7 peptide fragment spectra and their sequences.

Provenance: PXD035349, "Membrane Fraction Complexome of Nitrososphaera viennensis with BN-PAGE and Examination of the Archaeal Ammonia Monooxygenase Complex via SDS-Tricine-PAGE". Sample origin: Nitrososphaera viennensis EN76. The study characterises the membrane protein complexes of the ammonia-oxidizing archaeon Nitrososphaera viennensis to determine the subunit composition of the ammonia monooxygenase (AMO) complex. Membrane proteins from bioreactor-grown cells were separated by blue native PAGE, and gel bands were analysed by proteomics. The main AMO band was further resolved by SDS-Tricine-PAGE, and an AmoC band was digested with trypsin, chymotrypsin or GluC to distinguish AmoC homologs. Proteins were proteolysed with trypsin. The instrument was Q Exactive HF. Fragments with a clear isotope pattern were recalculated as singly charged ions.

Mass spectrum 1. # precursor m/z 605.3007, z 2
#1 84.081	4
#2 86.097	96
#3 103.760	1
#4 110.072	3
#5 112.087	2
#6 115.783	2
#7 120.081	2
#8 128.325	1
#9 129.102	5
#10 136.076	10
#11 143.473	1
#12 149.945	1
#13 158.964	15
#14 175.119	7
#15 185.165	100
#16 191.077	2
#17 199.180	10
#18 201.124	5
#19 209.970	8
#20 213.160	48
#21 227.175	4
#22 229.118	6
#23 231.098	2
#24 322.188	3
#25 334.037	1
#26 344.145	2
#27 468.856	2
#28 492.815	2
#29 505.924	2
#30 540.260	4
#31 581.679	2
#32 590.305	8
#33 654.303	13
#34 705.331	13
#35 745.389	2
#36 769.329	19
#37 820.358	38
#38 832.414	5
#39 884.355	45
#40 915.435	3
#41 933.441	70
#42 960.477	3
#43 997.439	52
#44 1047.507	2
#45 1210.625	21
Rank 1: VIIDDNAM[Oxidation]FR - 0.99
Annotation: imm. L/I = 86.097, imm. R-NH3 = 112.087, imm. F = 120.081, y1 = 175.119, a2 = 185.165, int(II-CO) = 199.180, int(ID-CO) = 201.124, b2 = 213.160, int(II) = 227.175, int(ID) = 229.118, y2 = 322.188, int(IDD) = 344.145, y4 = 540.260, y5-CH4SO = 590.305, y5 = 654.303, y6-CH4SO = 705.331, y6 = 769.329, y7-CH4SO = 820.358, y7 = 884.355, y8-CH4SO = 933.441, y8 = 997.439

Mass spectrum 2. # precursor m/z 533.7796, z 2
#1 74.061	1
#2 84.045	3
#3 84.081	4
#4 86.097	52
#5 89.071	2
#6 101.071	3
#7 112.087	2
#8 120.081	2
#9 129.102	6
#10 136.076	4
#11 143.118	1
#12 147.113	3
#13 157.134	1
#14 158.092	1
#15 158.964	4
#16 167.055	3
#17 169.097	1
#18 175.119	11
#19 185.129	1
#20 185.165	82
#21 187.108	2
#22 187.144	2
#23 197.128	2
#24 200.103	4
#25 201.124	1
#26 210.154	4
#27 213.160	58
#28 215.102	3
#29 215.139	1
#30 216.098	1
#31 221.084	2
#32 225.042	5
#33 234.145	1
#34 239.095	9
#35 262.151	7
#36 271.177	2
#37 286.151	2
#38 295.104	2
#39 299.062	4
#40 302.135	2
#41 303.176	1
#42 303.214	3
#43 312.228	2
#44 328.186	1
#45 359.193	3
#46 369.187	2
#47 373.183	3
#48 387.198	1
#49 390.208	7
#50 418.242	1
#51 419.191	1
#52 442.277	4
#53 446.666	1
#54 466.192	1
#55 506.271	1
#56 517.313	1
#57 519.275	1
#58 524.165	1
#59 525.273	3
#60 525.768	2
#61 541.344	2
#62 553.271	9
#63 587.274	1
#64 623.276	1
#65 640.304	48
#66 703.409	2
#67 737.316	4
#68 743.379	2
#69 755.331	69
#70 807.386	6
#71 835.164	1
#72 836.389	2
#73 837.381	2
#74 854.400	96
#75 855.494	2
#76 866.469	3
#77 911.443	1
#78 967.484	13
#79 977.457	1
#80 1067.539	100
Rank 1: VLVDSYSQR - 0.99
Annotation: imm. Q-NH3 = 84.045, imm. L/I = 86.097, imm. Q = 101.071, imm. R-NH3 = 112.087, imm. Y = 136.076, y1-NH3 = 158.092, y1 = 175.119, a2 = 185.165, int(VD-CO) = 187.108, b2 = 213.160, int(VD) = 215.102, int(SQ) = 216.098, y2-NH3 = 286.151, int(VDS) = 302.135, y2 = 303.176, b3 = 312.228, int(LVD) = 328.186, y3-NH3 = 373.183, y3 = 390.208, y7-NH3^2 = 419.191, int(SYSQ) = 466.192, y4 = 553.271, y5-NH3 = 623.276, y5 = 640.304, y6-H2O = 737.316, y6 = 755.331, y7-H2O = 836.389, y7-NH3 = 837.381, y7 = 854.400, y8 = 967.484

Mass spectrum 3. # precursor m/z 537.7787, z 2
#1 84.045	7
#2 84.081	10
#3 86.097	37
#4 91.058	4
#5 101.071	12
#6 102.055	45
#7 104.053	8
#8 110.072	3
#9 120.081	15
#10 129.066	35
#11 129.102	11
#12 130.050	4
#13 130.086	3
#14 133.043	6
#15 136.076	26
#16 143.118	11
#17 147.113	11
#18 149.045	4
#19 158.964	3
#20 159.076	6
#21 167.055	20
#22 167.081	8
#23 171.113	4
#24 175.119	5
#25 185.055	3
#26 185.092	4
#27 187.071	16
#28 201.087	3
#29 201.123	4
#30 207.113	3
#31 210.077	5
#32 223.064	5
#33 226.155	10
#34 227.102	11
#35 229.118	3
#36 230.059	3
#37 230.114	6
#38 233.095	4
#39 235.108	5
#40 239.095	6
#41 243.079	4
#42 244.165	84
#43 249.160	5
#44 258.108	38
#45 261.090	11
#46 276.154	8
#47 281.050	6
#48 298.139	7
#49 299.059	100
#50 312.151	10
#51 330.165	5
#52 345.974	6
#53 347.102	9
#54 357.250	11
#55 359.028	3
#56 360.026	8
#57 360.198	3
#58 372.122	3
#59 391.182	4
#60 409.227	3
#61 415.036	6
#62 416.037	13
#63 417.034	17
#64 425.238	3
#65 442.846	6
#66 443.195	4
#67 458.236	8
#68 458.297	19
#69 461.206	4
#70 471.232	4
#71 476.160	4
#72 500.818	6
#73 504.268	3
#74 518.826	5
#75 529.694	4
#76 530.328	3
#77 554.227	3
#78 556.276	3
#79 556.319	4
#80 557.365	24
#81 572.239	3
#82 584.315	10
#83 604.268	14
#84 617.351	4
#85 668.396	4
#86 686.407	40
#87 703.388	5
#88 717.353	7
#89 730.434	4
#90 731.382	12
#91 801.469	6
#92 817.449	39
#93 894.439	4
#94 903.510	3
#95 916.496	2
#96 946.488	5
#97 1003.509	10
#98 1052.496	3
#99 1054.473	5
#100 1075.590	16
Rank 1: AGEMEVTLPK - 0.99
Annotation: imm. E-H2O = 84.045, imm. K-NH3 = 84.081, imm. L/I = 86.097, a2 = 101.071, imm. E = 102.055, imm. M = 104.053, b2 = 129.066, y1-H2O = 129.102, y1-NH3 = 130.086, y1 = 147.113, y2-H2O = 226.155, a3 = 230.114, y2 = 244.165, b3 = 258.108, int(EVT) = 330.165, y3 = 357.250, y7^2 = 409.227, y4 = 458.297, int(MEVT) = 461.206, y5 = 557.365, y6-H2O = 668.396, y6 = 686.407, y7 = 817.449, y8 = 946.488, y9 = 1003.509

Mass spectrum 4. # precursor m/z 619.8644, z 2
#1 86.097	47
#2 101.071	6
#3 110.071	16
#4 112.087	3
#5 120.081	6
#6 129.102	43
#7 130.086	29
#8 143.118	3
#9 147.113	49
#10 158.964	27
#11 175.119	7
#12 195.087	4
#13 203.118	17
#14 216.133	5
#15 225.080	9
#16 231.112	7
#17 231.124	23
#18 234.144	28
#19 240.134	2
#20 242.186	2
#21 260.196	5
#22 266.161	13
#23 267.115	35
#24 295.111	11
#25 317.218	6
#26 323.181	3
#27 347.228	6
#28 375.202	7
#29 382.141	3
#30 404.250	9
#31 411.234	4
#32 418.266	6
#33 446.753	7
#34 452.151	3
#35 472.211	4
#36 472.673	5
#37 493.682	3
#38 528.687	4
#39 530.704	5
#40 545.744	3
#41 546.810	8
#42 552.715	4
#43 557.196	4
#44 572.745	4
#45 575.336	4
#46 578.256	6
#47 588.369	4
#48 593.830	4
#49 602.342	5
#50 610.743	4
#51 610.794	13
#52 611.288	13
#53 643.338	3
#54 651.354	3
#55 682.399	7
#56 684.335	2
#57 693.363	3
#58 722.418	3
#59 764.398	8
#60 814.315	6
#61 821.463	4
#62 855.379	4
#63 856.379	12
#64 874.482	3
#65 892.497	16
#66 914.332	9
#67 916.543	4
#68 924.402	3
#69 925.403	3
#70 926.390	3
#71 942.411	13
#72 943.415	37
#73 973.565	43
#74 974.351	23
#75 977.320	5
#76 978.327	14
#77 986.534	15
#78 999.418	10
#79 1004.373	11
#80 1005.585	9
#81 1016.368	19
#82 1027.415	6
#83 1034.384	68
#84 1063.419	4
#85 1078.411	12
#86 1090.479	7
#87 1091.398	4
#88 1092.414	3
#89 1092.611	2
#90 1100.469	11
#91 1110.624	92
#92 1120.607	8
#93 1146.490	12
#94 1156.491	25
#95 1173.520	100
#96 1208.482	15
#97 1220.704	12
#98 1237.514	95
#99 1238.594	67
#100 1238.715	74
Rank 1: KHGGTGLGLAISK - 0.99
Annotation: imm. L/I = 86.097, imm. H = 110.071, y1-H2O = 129.102, y1-NH3 = 130.086, y1 = 147.113, y2-H2O = 216.133, y2 = 234.144, b2 = 266.161, b3 = 323.181, y3 = 347.228, b9^2 = 411.234, y4 = 418.266, b10^2 = 446.753, b12^2 = 546.810, y6 = 588.369, b7 = 651.354, b9 = 821.463, b10-H2O = 874.482, b10 = 892.497, y10 = 916.543, y11 = 973.565, b11 = 1005.585, b12 = 1092.611, y12 = 1110.624, parent = 1238.715

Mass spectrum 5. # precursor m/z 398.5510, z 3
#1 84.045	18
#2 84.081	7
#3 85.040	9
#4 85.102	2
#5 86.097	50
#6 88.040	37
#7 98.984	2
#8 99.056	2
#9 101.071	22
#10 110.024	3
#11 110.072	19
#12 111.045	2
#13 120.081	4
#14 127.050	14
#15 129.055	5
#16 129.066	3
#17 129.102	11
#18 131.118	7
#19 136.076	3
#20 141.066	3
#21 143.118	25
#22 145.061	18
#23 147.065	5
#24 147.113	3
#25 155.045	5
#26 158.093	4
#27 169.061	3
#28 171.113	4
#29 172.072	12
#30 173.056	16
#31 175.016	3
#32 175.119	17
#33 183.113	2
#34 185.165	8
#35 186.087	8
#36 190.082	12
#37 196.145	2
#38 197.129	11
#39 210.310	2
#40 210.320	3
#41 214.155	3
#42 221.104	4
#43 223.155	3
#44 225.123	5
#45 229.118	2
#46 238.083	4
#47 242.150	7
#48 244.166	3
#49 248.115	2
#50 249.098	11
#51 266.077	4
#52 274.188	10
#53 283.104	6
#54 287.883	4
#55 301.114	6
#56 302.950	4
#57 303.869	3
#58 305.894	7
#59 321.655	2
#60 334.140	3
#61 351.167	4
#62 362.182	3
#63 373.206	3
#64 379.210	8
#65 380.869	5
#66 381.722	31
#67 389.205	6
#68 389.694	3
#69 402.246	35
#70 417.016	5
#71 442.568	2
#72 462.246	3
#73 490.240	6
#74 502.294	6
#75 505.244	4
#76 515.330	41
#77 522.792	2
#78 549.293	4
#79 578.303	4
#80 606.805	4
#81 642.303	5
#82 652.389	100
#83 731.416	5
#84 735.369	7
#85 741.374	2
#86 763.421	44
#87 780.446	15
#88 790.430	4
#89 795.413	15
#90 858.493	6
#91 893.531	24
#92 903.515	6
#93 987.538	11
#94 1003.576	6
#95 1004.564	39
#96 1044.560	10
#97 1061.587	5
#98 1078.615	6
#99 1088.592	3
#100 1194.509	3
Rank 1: DGQLQHIQVR - 0.99
Annotation: imm. Q-NH3 = 84.045, imm. L/I = 86.097, a1 = 88.040, imm. Q = 101.071, imm. H = 110.072, a2 = 145.061, b2-H2O = 155.045, y1-NH3 = 158.093, b2 = 173.056, y1 = 175.119, int(GQ) = 186.087, int(QL-CO) = 214.155, int(QL) = 242.150, y2 = 274.188, b3-H2O = 283.104, b3 = 301.114, int(LQH) = 379.210, y3 = 402.246, y4 = 515.330, y5 = 652.389, y6-NH3 = 763.421, y6 = 780.446, y7 = 893.531, y8-NH3 = 1004.564, y9-NH3 = 1061.587, y9 = 1078.615

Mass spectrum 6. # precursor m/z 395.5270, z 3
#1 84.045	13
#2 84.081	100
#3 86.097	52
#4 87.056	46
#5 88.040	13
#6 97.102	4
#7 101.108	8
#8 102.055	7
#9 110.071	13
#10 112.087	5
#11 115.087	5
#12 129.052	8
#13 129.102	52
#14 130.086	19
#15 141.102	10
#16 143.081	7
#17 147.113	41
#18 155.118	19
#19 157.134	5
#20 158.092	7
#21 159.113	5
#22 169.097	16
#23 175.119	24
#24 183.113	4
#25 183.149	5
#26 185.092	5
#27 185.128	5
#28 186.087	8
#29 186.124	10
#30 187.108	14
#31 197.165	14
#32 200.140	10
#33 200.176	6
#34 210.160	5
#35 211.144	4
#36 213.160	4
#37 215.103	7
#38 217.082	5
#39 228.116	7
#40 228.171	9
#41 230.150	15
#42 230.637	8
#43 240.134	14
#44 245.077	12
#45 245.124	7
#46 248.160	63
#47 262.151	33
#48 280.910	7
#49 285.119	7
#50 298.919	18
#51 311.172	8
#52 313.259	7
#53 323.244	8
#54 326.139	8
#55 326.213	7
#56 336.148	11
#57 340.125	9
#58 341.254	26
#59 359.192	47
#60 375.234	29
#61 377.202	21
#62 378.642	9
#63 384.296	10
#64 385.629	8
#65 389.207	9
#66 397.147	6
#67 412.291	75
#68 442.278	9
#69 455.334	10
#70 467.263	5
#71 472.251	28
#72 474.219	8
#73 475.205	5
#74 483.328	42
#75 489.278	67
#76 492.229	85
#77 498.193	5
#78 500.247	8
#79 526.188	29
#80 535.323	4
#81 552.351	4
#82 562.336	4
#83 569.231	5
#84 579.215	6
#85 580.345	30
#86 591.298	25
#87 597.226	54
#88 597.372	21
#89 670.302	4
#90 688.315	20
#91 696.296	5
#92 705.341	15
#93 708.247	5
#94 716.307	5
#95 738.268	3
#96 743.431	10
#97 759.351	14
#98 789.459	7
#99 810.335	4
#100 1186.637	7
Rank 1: SDHGEAVNISR - 0.99
Annotation: imm. E-H2O = 84.045, imm. L/I = 86.097, imm. N = 87.056, imm. D = 88.040, imm. E = 102.055, imm. H = 110.071, imm. R-NH3 = 112.087, y1-NH3 = 158.092, y1 = 175.119, y2-NH3 = 245.124, y2 = 262.151, b3 = 340.125, y3 = 375.234, b4 = 397.147, y4-NH3 = 472.251, y4 = 489.278, a5 = 498.193, b5 = 526.188, a6 = 569.231, b6-H2O = 579.215, b6 = 597.226, b7 = 696.296, b8 = 810.335

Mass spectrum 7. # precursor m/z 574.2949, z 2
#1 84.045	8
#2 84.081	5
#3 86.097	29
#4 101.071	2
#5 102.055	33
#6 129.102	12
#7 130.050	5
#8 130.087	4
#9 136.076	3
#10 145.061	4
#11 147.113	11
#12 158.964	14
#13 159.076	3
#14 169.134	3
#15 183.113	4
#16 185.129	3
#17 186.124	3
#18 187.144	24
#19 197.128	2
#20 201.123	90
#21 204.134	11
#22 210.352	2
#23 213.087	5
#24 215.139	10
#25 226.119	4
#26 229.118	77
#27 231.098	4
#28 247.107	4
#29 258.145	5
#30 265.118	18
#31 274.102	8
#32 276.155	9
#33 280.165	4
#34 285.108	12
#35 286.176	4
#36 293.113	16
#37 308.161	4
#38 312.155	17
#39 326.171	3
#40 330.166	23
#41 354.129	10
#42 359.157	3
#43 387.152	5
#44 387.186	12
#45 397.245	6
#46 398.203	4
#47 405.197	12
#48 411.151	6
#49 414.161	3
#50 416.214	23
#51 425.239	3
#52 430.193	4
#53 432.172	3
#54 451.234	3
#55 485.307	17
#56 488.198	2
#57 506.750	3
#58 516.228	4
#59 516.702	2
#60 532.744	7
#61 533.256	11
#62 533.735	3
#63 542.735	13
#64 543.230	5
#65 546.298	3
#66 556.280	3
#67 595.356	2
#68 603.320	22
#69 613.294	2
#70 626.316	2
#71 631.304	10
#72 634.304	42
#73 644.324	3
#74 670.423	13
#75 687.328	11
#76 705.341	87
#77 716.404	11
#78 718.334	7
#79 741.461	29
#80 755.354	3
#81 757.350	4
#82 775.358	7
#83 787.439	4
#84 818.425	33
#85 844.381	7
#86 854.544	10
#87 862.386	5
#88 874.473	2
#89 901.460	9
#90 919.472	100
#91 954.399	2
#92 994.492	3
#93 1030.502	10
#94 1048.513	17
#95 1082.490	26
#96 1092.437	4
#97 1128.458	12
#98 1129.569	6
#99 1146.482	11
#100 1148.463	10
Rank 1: VETLATQEEK - 0.99
Annotation: imm. E-H2O = 84.045, imm. K-NH3 = 84.081, imm. L/I = 86.097, imm. Q = 101.071, imm. E = 102.055, y1-H2O = 129.102, y1-NH3 = 130.087, y1 = 147.113, int(LA) = 185.129, int(TL-CO) = 187.144, int(TL-H2O) = 197.128, a2 = 201.123, int(ET-H2O) = 213.087, int(TL) = 215.139, b2 = 229.118, int(ET) = 231.098, y2-H2O = 258.145, y2 = 276.155, int(TLA) = 286.176, b3-H2O = 312.155, b3 = 330.166, int(TQE) = 359.157, int(QEE) = 387.152, y3-H2O = 387.186, y3 = 405.197, b4-H2O = 425.239, int(ATQE) = 430.193, y8-H2O^2 = 451.234, int(TQEE) = 488.198, y4-NH3 = 516.228, y4 = 533.256, y5 = 634.304, y6-H2O = 687.328, y6 = 705.341, y7 = 818.425, y8-H2O = 901.460, y8 = 919.472, y9-H2O = 1030.502, y9 = 1048.513